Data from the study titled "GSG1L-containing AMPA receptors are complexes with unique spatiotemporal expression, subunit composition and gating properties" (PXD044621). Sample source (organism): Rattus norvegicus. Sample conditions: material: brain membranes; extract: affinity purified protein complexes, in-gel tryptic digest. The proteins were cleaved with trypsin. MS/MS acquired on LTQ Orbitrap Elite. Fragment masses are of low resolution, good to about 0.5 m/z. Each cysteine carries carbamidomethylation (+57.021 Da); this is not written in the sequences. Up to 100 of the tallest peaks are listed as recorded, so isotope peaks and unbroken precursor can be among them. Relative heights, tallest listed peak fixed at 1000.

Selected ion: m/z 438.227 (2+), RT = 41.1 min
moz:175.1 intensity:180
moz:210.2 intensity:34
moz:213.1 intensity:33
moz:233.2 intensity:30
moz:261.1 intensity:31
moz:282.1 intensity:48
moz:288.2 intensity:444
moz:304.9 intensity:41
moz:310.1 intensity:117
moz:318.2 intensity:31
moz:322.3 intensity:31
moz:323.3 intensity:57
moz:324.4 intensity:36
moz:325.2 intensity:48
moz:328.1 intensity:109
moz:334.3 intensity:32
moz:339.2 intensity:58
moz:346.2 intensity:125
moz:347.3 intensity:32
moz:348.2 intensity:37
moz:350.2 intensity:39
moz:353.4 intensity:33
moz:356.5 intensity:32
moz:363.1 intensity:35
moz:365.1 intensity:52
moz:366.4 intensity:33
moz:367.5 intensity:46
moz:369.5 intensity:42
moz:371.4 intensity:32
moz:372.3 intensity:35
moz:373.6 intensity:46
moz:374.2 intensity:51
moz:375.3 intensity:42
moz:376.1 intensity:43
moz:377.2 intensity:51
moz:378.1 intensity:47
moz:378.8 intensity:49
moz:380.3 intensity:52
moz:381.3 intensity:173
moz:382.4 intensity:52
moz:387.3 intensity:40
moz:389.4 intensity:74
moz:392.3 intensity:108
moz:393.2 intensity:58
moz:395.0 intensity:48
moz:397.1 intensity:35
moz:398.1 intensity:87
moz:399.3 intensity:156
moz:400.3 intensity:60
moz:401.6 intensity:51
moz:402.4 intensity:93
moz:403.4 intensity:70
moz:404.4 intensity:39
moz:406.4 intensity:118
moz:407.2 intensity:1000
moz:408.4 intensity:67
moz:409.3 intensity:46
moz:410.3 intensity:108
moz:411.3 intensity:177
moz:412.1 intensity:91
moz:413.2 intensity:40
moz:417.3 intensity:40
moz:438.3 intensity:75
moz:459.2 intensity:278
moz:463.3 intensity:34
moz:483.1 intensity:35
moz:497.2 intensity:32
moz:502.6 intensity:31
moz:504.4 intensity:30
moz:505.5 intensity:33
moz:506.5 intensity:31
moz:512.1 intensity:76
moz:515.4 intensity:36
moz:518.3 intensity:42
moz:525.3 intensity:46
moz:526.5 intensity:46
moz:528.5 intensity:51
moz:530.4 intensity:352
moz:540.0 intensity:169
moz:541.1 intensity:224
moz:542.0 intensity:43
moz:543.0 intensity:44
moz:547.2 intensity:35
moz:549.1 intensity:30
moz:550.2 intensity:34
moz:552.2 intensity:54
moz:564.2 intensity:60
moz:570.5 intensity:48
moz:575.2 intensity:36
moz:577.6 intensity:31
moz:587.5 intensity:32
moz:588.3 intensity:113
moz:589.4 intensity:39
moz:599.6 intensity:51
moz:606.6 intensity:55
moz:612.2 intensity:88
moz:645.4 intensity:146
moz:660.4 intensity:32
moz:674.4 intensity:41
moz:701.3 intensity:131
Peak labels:
y1	175.1
y2	288.2
y3	417.3
y4	530.4
y5	645.4
b3	346.2
b4	459.2
b5	588.3
b6	701.3
y3-H2O	399.3
b2-H2O	213.1
b3-H2O	328.1
a3	318.2
b5 iso1	589.4
Sequence: [Formyl]-TTDLEIR
P(correct): 85%
Modified residues: formylation on the N-terminus | Molecular formula: C36H62N10O15 | Theoretical neutral mass: 874.4396 Da | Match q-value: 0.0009 | Observed mass: 874.439 Da | Stretches of unproven order: T1-T2